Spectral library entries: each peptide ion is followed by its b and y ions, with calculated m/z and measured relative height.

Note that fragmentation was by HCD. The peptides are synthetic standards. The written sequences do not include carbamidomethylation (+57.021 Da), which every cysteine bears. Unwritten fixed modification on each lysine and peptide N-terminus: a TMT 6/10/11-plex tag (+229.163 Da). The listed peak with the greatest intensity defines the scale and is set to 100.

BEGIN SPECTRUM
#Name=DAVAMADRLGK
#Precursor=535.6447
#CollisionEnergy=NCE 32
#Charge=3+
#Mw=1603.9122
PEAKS
273.694,3 (y3^2)
345.197,18 (b1)
351.745,100 (y4^2)
376.276,13 (y1)
409.258,2 (y5^2)
416.234,10 (b2)
433.297,50 (y2)
444.777,3 (y6^2)
515.303,21 (b3)
530.276,38 (b8^2)
545.816,12 (y8^2)
546.381,41 (y3)
586.340,36 (b4)
586.818,4 (b9^2)
595.350,8 (y9^2)
615.329,2 (b10^2)
630.868,39 (y10^2)
717.380,26 (b5)
788.417,9 (b6)
903.444,41 (b7)
END SPECTRUM

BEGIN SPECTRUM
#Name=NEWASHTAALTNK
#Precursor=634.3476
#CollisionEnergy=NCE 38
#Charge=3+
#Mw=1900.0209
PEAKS
344.213,14 (b1)
376.276,49 (y1)
473.256,44 (b2)
477.735,32 (b6^2)
490.319,64 (y2)
528.259,48 (b7^2)
563.778,21 (b8^2)
591.366,100 (y3)
599.296,18 (b9^2)
659.335,38 (b3)
704.450,41 (y4)
730.372,60 (b4)
775.488,38 (y5)
817.404,80 (b5)
846.525,29 (y6)
947.572,14 (y7)
954.463,3 (b6)
1126.548,1 (b8)
END SPECTRUM

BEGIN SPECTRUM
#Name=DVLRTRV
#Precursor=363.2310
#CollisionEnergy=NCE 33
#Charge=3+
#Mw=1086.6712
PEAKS
118.086,4 (y1)
274.187,9 (y2)
322.714,87 (y5^2)
345.197,100 (b1)
372.248,74 (y6^2)
375.235,35 (y3)
444.266,78 (b2)
557.350,9 (b3)
END SPECTRUM

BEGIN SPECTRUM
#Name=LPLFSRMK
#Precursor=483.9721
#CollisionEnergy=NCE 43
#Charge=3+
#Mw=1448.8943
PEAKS
332.212,2 (y3^2)
343.254,100 (b1)
375.728,4 (y4^2)
376.276,34 (y1)
440.307,11 (b2)
449.263,4 (y5^2)
472.300,8 (b6^2)
505.805,3 (y6^2)
507.316,34 (y2)
553.391,39 (b3)
554.331,58 (y7^2)
700.460,6 (b4)
787.492,2 (b5)
897.518,2 (y5)
1010.602,1 (y6)
1107.655,5 (y7)
END SPECTRUM

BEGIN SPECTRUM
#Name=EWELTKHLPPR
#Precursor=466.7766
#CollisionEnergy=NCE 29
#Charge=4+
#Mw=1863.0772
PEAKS
175.119,15 (y1)
185.116,5 (y3^2)
241.658,2 (y4^2)
272.172,5 (y2)
310.187,13 (y5^2)
326.213,3 (y6^3)
359.213,5 (b1)
359.896,4 (y7^3)
369.224,100 (y3)
397.591,19 (y8^3)
461.599,82 (b7^3)
482.309,23 (y4)
488.816,15 (y6^2)
499.294,35 (b8^3)
502.631,2 (y10^3)
539.340,24 (y7^2)
545.292,10 (b2)
595.882,9 (y8^2)
619.367,13 (y5)
623.366,59 (b6^2)
660.404,1 (y9^2)
674.335,29 (b3)
691.895,23 (b7^2)
748.437,3 (b8^2)
787.419,6 (b4)
END SPECTRUM

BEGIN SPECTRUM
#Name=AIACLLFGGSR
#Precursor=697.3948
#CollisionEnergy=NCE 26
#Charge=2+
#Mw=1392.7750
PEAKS
175.119,35 (y1)
301.207,89 (b1)
376.194,15 (y4)
414.291,85 (b2)
485.328,42 (b3)
523.262,22 (y5)
636.346,16 (y6)
645.359,28 (b4)
749.430,16 (y7)
758.443,50 (b5)
871.527,64 (b6)
909.461,42 (y8)
980.498,100 (y9)
1018.596,49 (b7)
1075.617,18 (b8)
1093.582,84 (y10)
1132.639,19 (b9)
1219.671,22 (b10)
END SPECTRUM